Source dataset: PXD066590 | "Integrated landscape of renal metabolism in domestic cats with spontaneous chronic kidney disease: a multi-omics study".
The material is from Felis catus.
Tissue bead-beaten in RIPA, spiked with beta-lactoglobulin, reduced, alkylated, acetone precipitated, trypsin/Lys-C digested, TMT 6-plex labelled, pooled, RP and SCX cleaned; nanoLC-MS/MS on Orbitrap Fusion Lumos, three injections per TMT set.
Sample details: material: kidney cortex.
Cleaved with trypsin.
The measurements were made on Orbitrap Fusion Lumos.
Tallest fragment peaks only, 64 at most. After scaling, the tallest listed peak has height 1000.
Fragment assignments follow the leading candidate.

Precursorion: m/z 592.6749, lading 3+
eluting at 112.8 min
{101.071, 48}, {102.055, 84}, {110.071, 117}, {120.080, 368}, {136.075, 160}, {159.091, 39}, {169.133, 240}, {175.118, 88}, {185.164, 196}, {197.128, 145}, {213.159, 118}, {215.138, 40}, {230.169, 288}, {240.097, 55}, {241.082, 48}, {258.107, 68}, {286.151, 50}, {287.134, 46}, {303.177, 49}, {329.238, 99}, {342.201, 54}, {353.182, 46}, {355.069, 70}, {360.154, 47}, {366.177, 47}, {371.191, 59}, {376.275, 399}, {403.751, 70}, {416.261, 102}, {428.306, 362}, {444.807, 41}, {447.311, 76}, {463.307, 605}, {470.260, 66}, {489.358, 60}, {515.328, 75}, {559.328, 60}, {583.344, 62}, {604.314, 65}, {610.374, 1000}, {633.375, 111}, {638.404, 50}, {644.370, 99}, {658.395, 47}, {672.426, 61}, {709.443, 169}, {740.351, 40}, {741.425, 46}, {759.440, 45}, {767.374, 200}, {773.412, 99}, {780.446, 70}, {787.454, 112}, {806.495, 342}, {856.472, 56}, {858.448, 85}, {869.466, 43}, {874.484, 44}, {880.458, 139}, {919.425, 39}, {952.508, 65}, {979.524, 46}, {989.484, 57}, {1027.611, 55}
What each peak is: [(376.275, "y1"), (463.307, "y2"), (610.374, "y3"), (709.443, "y4"), (806.495, "y5"), (403.751, "y5++"), (213.159, "b2"), (342.201, "b3"), (470.260, "b4"), (583.344, "b5"), (869.466, "b8"), (952.508, "b9-H2O"), (185.164, "a2"), (169.133, "int(PV-CO)"), (197.128, "int(PV)"), (215.138, "int(LT)"), (240.097, "int(EQ-H2O)"), (258.107, "int(EQ)"), (287.134, "int(TGQ)"), (353.182, "int(LEQ-H2O)"), (371.191, "int(LEQ)"), (101.071, "Imm-Q"), (102.055, "Imm-E"), (120.080, "Imm-F"), (230.169, "intact tag")]
Interpretation: VLEQLTGQTPVFSK[TMT6plex] [very strong, 99%]
PTMs: a TMT 6/10/11-plex tag on K14 | Elemental formula: C78[13C]4H135N18[15N]O24 | Calculated mass: 1775.0032 Da | Error: -0.2 ppm | Bond coverage: 10 of 13 | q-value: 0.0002 | Protein: Elongin-A (ELOA, A0ABI8AMP1) | Organism: Felis catus